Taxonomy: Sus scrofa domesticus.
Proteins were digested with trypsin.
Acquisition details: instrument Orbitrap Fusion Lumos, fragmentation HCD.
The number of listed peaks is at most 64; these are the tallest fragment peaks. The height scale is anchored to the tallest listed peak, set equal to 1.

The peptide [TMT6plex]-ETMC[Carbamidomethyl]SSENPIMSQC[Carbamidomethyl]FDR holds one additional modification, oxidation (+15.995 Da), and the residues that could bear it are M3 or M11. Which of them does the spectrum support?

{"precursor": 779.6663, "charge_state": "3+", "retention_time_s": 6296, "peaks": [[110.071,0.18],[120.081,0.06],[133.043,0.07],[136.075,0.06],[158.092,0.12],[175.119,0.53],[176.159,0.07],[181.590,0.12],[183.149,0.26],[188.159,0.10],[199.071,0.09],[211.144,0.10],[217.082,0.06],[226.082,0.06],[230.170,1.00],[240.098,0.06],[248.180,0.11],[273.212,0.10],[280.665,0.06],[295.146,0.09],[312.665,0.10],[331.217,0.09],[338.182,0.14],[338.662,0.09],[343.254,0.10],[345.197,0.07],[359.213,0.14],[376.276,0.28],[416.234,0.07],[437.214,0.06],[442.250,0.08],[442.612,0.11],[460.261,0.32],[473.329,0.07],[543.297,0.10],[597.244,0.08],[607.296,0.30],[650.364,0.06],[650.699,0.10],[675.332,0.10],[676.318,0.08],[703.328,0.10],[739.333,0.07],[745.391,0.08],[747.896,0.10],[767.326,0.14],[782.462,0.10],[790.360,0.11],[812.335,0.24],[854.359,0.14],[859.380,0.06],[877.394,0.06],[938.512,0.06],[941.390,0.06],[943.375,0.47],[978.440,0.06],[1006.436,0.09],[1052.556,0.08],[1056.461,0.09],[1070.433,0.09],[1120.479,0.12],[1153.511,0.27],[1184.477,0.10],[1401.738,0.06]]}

Modification at M3 explains b3 at 607.296, y7 at 943.375 and y9 at 1153.511; modification at M11 does not. [TMT6plex]-ETM[Oxidation]C[Carbamidomethyl]SSENPIMSQC[Carbamidomethyl]FDR, with M3 as the site.

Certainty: very high, 99%
Labelled peaks: 120.08 (F immonium); 133.04 (C(cam) immonium); 158.09 (y1-NH3); 175.12 (y1); 230.17 (cleaved tag); 331.22 (a1); 359.21 (b1); 437.21 (y3); 442.25 (b2-H2O); 460.26 (b2); 543.30 (b3-CH4SO); 597.24 (y4); 607.30 (b3); 703.33 (b4-CH4SO); 739.33 (a4); 767.33 (b4); 790.36 (b5-CH4SO); 812.34 (y6); 854.36 (b5); 877.39 (b6-CH4SO); 941.39 (b6); 943.38 (y7); 1006.44 (b7-CH4SO); 1056.46 (y8); 1070.43 (b7); 1120.48 (b8-CH4SO); 1153.51 (y9); 1184.48 (b8)